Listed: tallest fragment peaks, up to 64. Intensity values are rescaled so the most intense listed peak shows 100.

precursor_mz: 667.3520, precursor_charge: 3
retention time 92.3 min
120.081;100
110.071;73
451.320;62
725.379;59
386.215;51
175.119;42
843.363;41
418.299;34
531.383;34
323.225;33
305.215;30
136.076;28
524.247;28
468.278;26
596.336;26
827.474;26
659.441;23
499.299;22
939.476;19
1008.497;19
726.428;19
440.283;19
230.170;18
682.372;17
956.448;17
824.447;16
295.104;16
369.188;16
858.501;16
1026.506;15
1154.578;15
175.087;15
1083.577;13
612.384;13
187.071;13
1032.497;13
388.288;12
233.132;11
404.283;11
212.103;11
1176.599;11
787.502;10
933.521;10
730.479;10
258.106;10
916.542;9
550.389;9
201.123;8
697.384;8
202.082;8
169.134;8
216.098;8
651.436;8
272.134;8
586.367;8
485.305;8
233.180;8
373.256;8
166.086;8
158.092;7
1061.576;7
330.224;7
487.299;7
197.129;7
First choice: (+304.21)-YQEVDSFTNLIPNR
Reliability: 99%
Mods: a TMTpro tag on the N-terminus; Theoretical neutral mass: 1999.0335 Da; Matched intensity: 48%; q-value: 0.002; Source protein: YTH domain-containing protein 1 (Ythdc1, Q9QY02); Order not fixed by the main ion series: P12-N13
Peaks accounted for: 120.08 -> immonium F, 136.08 -> immonium Y, 158.09 -> y1-NH3, 175.12 -> y1, 212.10 -> internal PN, 216.10 -> internal TN, 258.11 -> internal QE, 272.13 -> y2-NH3, 305.22 -> intact tag, 369.19 -> y3-NH3, 386.22 -> y3, 440.28 -> a1, 468.28 -> b1, 499.30 -> y4, 596.34 -> b2, 612.38 -> y5, 697.38 -> a3, 725.38 -> b3, 726.43 -> y6, 824.45 -> b4, 827.47 -> y7, 939.48 -> b5, 1008.50 -> b6-H2O, 1026.51 -> b6, 1061.58 -> y9, 1176.60 -> y10

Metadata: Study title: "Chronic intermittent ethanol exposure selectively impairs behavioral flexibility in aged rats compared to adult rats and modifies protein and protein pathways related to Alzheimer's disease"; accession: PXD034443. Organism(s): Rattus norvegicus. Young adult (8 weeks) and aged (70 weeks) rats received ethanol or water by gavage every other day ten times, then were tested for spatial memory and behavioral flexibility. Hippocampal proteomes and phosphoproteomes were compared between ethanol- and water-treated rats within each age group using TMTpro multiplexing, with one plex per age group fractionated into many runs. Conditions of this sample: material: hippocampus; time: young adult (8 weeks old at start); tmt mix: ethanol gavage and water gavage rats; fraction: 1. The peptides result from digestion with trypsin. Data were collected on Q Exactive HF.